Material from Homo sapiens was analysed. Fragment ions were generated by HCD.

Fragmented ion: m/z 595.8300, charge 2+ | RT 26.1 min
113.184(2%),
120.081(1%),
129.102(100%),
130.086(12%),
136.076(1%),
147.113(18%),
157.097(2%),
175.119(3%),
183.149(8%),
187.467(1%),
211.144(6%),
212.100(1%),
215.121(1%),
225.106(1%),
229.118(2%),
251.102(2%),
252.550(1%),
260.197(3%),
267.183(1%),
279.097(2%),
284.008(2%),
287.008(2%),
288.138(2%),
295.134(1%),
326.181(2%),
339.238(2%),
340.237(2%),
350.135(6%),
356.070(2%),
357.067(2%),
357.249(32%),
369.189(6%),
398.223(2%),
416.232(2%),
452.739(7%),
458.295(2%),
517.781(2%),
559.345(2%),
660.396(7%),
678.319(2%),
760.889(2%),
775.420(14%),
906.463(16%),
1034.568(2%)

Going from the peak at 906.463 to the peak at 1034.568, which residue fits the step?
The gap equals 128.105 and corresponds to lysine (K), which has a residue mass of 128.095.

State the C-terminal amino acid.
Lysine (K)

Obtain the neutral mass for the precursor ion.
A neutral mass of 1189.645 Da follows from (m/z − 1.00728) × 2.

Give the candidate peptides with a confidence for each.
{"RKMDTTTPLK": "99%"}

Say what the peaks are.
y1 147.113; y2 260.197; y3 357.249; y4 458.295; y5 559.345; y6 660.396; y7 775.420; y8 906.463; y9 1034.568; y9++ 517.781; y1-H2O 129.102; y1-NH3 130.086; y3-H2O 339.238

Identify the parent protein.
Negative elongation factor A (NELFA, Q9H3P2), residues 206 to 215.